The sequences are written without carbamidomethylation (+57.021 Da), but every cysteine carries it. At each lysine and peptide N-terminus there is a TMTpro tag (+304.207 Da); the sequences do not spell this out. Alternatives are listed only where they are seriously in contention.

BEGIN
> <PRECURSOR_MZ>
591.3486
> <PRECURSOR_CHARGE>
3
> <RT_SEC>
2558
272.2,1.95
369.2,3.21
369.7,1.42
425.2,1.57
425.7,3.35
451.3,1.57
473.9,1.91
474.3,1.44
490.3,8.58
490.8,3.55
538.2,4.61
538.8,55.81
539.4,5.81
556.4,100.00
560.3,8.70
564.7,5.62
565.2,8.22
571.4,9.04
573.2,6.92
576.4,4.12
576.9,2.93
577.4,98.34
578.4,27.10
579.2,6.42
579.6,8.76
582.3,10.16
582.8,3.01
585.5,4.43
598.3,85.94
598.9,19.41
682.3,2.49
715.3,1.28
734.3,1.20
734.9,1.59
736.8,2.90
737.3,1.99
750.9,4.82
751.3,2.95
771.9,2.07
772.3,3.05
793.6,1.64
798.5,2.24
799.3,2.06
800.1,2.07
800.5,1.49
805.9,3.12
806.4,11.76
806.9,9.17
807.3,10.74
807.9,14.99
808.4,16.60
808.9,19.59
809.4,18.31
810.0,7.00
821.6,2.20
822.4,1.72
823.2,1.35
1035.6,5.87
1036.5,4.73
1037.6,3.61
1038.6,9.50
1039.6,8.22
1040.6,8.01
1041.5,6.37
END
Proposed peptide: KLETDPAHPR (confidence 99%)
Mass error: +0.1 ppm; Explained intensity: 35%; Source protein: Transcriptional regulatory protein KdpE (KY5_6004, A0A291QHE9); Protein positions: 218-227
Explained peaks:
- 577.4: y5+
- 598.3: b5++
- 578.4: y5+ iso1
- 560.3: y5-NH3+
- 490.3: b3++
- 1035.6: y9+
- 750.9: b8++
- 1036.5: y9+ iso1
- 585.5: p-H2O+++

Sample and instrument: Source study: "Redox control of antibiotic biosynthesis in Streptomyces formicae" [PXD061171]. Species sampled: Streptomyces formicae. Conditions of this sample: material: whole-cell biomass; medium: SFM agar; time: 5 days growth. The enzyme used for digestion was trypsin. Data were collected with CID fragmentation on Orbitrap Eclipse. Fragment m/z values are accurate only to about 0.5.